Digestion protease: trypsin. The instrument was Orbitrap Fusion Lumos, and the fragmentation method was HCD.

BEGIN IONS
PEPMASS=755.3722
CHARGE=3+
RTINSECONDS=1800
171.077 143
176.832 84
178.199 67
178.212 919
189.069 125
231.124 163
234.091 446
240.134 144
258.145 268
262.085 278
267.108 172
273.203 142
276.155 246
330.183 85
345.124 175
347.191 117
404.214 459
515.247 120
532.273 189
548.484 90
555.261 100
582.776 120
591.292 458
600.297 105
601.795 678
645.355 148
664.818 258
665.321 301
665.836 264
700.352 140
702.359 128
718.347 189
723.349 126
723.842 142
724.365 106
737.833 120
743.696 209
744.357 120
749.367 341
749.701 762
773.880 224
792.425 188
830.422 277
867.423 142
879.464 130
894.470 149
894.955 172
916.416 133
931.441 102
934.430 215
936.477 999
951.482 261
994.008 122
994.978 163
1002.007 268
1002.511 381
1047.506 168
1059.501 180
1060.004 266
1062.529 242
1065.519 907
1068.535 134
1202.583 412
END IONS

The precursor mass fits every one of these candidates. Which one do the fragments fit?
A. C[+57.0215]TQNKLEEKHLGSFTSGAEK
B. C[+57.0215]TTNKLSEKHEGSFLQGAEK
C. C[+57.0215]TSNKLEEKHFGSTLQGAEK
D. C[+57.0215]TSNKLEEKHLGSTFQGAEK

Option B, C[+57.0215]TTNKLSEKHEGSFLQGAEK. Matched b and y ions by option: 7 for A, 25 for B, 9 for C and 9 for D.

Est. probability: 99%
Matched peaks:
m/z 936.477: y9
m/z 1065.519: y10
m/z 749.701: precursor-NH3³⁺
m/z 601.795: y11²⁺
m/z 404.214: y4
m/z 591.292: b10-H2O²⁺
m/z 234.091: a2
m/z 1202.583: y11
m/z 1002.511: y18²⁺ M+1
m/z 749.367: precursor-H2O³⁺
m/z 665.321: b11²⁺ M+1
m/z 262.085: b2
m/z 830.422: y15²⁺
m/z 258.145: y2-H2O
m/z 1002.007: y18²⁺
m/z 1060.004: b19²⁺ M+1
m/z 665.836: y12²⁺
m/z 951.482: y17²⁺
m/z 664.818: b11²⁺
m/z 276.155: y2
m/z 1062.529: b9
m/z 773.880: y14²⁺
m/z 934.430: b8
m/z 718.347: b6
m/z 532.273: y5
m/z 792.425: y7
m/z 1059.501: b19²⁺
m/z 345.124: b3-H2O
m/z 267.108: HE internal
m/z 1047.506: y10-H2O
m/z 994.978: b18²⁺
m/z 894.470: y16²⁺
m/z 645.355: y6
m/z 700.352: b6-H2O
m/z 916.416: b8-H2O
m/z 879.464: y8
m/z 515.247: y5-NH3
m/z 347.191: y3
m/z 600.297: b10²⁺